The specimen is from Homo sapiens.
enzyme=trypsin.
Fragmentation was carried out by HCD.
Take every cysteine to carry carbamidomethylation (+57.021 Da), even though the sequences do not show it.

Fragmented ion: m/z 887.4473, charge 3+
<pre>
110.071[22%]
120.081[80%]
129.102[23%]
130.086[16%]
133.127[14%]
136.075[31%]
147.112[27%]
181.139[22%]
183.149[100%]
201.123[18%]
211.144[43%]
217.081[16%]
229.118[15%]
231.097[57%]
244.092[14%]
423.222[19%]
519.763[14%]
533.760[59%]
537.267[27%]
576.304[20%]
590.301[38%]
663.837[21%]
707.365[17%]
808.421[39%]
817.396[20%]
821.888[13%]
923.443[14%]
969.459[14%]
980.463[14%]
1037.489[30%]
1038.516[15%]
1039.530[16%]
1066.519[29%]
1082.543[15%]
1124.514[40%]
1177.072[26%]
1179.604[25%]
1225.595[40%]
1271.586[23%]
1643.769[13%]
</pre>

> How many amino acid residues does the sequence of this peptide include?
Residues: 24.

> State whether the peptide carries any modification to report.
Yep: deamidation on N17.

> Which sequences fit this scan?
1) PLPPSERLEQELFSGGN[Deamidated]TGINFEK - high, 99%

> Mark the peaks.
147.112 y1+; 423.222 y3+; 537.267 y4+; 707.365 y6+; 808.421 y7+; 923.443 y8+; 980.463 y9+; 1037.489 y10+; 1124.514 y11+; 1271.586 y12+; 1177.072 y21++; 1225.595 y22++; 817.396 y22+++; 211.144 b2+; 129.102 y1-H2O+; 130.086 y1-NH3+; 183.149 a2+; 217.081 int SE; 120.081 imm F